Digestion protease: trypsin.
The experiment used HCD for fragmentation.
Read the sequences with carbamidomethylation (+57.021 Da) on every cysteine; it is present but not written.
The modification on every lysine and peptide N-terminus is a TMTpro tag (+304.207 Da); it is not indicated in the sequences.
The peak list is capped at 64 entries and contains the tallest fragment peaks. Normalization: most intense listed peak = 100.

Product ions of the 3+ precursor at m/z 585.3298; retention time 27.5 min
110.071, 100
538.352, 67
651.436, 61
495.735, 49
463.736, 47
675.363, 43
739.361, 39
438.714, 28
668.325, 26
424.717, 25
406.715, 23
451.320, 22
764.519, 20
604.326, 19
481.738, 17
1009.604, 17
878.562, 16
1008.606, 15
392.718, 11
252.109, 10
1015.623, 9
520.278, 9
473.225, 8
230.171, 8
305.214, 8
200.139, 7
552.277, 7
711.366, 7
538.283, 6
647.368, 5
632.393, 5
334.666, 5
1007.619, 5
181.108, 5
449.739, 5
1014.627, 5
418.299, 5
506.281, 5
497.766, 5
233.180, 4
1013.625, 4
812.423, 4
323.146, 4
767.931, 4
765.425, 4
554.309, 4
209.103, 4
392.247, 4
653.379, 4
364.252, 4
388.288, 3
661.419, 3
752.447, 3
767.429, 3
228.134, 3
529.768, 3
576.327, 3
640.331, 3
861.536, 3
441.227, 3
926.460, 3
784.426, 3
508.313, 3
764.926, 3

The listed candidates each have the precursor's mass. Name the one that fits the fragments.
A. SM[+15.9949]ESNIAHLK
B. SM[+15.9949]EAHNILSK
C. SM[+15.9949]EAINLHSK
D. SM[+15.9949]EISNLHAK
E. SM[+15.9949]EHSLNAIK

The answer is SM[+15.9949]EAHNILSK, option B. Matched ions (b and y): 3 for A, 13 for B, 7 for C, 3 for D and 3 for E.

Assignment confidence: high, 99%
Peaks accounted for: imm. H = 110.071 | int(AH-CO) = 181.108 | int(NI-CO) = 200.139 | int(AH) = 209.103 | int(NI) = 228.134 | int(HN) = 252.109 | intact tag = 305.214 | int(AHN) = 323.146 | a1 = 364.252 | b1 = 392.247 | b5++ = 438.714 | y1 = 451.320 | b6++ = 495.735 | y6++ = 508.313 | y2 = 538.352 | b7++ = 552.277 | b3-CH4SO = 604.326 | a3 = 640.331 | y3 = 651.436 | b3 = 668.325 | b4-CH4SO = 675.363 | a4 = 711.366 | b4 = 739.361 | y4 = 764.519 | b5-CH4SO = 812.423 | y5-NH3 = 861.536 | y5 = 878.562 | b6-CH4SO = 926.460 | y6 = 1015.623